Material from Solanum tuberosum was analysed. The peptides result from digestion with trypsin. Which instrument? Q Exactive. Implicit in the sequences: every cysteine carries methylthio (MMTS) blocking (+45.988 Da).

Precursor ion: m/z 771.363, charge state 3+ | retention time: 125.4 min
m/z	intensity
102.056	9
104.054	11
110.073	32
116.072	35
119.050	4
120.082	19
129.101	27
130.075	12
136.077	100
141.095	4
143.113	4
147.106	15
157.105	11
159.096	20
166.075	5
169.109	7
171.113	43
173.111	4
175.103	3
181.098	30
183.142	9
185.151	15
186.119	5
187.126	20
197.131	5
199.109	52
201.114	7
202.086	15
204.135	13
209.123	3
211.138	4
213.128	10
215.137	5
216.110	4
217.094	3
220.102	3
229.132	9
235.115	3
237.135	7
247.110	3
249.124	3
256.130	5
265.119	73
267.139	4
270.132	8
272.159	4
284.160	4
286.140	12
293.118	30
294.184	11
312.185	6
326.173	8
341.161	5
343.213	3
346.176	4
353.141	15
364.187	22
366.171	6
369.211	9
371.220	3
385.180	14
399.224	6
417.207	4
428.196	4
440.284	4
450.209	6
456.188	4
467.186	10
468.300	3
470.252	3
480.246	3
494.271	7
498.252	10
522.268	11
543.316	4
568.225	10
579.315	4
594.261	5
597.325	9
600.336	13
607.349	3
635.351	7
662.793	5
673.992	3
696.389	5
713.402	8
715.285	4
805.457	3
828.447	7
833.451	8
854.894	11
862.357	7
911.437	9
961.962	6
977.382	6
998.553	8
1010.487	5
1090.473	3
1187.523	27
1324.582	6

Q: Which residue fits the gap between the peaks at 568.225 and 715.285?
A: The residue mass of phenylalanine (F) is 147.068, which matches the gap of 147.060.

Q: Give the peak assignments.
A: 204.135 = y2 +GK, 568.225 = y5 +TNC, 715.285 = y6 +F, 862.357 = y7 +F, 977.382 = y8 +D, 1090.473 = y9 +L, 1187.523 = y10 +P, 594.261 = y10(2+), 1324.582 = y11 +H, 662.793 = y11(2+), 854.894 = y15(2+), 911.437 = y16(2+) +I, 961.962 = y17(2+) +T, 1010.487 = y18(2+) +P, 673.992 = y18(3+), 293.118 = b2 +YE, 129.101 = y1-18, 265.119 = a2, 272.159 = internal TIG, 286.140 = internal GVE, 326.173 = internal PLD, 369.211 = internal PTIG, 399.224 = internal IGVE, 597.325 = internal PTIGVE, 102.056 = immonium E, 110.073 = immonium H, 120.082 = immonium F, 136.077 = immonium Y

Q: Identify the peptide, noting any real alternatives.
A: YEPTIGVEVHPLDFFTNCGK 0.99